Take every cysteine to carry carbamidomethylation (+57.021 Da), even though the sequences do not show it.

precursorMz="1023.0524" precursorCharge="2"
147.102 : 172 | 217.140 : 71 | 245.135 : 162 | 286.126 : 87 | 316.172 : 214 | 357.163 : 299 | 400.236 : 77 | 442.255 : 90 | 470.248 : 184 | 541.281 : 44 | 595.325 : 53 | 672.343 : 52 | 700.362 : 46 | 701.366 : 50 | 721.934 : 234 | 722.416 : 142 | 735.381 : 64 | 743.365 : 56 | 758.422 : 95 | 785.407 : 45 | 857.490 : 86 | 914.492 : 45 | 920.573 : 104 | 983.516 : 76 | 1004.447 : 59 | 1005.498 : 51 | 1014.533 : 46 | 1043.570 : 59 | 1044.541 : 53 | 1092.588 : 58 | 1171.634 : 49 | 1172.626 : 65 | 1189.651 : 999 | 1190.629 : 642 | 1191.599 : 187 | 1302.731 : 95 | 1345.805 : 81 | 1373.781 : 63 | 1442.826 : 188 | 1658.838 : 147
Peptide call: LMAAPGMAIPPFIMNTLEK, probability 90%
Chemical formula: C93H153N21O24S3; Error: +16.8 ppm; Cleavages seen: 8 of 18; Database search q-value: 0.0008; Peptide ends: one end was not made by the enzyme
Peaks accounted for:
147.102 : 172 "?" | 217.140 : 71 "a(2)" | 245.135 : 162 "b(2)" | 286.126 : 87 "int(PGM)" | 316.172 : 214 "b(3)" | 357.163 : 299 "int(APGM)" | 400.236 : 77 "?" | 442.255 : 90 "?" | 470.248 : 184 "int(PGMAI)" | 541.281 : 44 "b(6)" | 595.325 : 53 "y(10)++" | 672.343 : 52 "?" | 700.362 : 46 "int(PPFIMN)" | 701.366 : 50 "?" | 721.934 : 234 "?" | 722.416 : 142 "?" | 735.381 : 64 "y(6)" | 743.365 : 56 "b(8)" | 758.422 : 95 "?" | 785.407 : 45 "?" | 857.490 : 86 "?" | 914.492 : 45 "?" | 920.573 : 104 "?" | 983.516 : 76 "?" | 1004.447 : 59 "?" | 1005.498 : 51 "?" | 1014.533 : 46 "p-NH3++" | 1043.570 : 59 "?" | 1044.541 : 53 "?" | 1092.588 : 58 "y(9)" | 1171.634 : 49 "y(10)-H2O" | 1172.626 : 65 "y(10)-NH3" | 1189.651 : 999 "y(10)" | 1190.629 : 642 "?" | 1191.599 : 187 "?" | 1302.731 : 95 "y(11)" | 1345.805 : 81 "?" | 1373.781 : 63 "y(12)" | 1442.826 : 188 "?" | 1658.838 : 147 "?"

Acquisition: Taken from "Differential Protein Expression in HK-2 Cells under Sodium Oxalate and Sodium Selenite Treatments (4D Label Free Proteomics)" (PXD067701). The sample is from Homo sapiens. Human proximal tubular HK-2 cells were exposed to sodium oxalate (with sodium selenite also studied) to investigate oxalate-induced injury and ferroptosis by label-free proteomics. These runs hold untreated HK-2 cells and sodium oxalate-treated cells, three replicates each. Sample details: strain: HK-2; material: cells; treatment: sodium oxalate. Enzyme: trypsin. For these measurements the instrument was Q Exactive and fragmentation was done by HCD.